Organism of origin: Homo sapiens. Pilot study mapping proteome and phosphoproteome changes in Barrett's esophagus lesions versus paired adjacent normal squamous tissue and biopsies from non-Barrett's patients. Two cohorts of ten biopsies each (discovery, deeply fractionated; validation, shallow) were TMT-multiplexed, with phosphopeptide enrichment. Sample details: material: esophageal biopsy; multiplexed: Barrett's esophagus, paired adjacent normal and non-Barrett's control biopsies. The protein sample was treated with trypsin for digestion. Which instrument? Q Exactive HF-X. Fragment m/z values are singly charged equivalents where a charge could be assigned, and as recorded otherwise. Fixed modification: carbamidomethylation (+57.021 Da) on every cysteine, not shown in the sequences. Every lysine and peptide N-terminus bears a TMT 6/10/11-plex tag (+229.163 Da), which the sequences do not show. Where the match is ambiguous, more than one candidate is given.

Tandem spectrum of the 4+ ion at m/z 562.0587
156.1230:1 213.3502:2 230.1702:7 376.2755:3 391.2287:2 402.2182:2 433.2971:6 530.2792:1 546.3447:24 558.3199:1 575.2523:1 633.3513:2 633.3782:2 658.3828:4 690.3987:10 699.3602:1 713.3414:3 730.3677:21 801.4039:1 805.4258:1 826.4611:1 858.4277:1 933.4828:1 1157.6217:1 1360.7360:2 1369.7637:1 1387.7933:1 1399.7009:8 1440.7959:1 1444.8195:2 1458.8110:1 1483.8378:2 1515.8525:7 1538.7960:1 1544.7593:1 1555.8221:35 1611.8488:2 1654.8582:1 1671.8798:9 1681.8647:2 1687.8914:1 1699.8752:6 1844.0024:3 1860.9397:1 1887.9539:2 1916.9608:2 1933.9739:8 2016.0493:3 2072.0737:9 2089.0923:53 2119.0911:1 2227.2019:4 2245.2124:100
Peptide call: GDRGDAGPKGADGSP[Oxidation]GK
Assignment confidence: 0.90
Modified residues: oxidation on P15 | Theoretical neutral mass: 2244.2067 Da | Precursor error: -0.5 ppm | Bonds covered: 13 of 16 | Neutral mass: 2244.206 Da
Fragment matches:
* 230.1702 = tag ion
* 376.2755 = y1
* 402.2182 = b2
* 433.2971 = y2
* 546.3447 = y3
* 558.3199 = b3
* 633.3782 = y4
* 690.3987 = y5
* 713.3414 = b5-NH3
* 730.3677 = b5
* 801.4039 = b6
* 805.4258 = y6
* 858.4277 = b7
* 933.4828 = y8
* 1369.7637 = b10
* 1387.7933 = y10
* 1440.7959 = b11
* 1444.8195 = y11
* 1515.8525 = y12
* 1538.7960 = b12-NH3
* 1555.8221 = b12
* 1671.8798 = a14
* 1681.8647 = b14-H2O
* 1687.8914 = y14
* 1699.8752 = b14
* 1844.0024 = y15
* 2245.2124 = precursor